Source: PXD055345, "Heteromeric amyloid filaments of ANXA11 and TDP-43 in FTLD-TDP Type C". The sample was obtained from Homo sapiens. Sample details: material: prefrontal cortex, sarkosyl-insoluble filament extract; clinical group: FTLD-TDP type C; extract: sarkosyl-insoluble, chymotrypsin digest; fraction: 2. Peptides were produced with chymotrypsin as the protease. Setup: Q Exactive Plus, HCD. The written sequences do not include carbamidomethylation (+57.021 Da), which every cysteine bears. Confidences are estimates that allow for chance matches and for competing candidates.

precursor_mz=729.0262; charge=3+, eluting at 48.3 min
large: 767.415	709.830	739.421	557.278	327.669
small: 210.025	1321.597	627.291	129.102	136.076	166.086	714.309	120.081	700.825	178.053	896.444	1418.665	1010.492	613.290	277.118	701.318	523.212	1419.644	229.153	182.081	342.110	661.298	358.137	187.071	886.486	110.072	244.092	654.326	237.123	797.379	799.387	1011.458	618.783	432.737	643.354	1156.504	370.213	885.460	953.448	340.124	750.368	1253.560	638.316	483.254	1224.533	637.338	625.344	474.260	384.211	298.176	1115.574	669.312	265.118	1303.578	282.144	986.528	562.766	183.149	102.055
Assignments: 166.086: y1 | 523.212: y6 | 1224.533: y13 | 1321.597: y14 | 661.298: y14++ | 1418.665: y15 | 709.830: y15++ | 557.278: b6 | 654.326: b7 | 327.669: b7++ | 767.415: b8 | 384.211: b8++ | 432.737: b9++ | 1010.492: b22++ | 277.118: y2-H2O | 1303.578: y14-H2O | 700.825: y15-H2O++ | 701.318: y15-NH3++ | 739.421: a8 | 187.071: internal GE | 244.092: internal DQ | 282.144: internal PPS | 102.055: immonium E | 120.081: immonium F
Putative peptide: QRGSGAPLPPSGSKDQVGGGGEF
Probability correct: 0.90
Chemical formula: C92H145N29O33
Theoretical neutral mass: 2184.0560 Da
Intensity explained: 64%
Protein's organism: Homo sapiens
Residues the ladder does not order: Q1-A6, S11-V17, G18-E22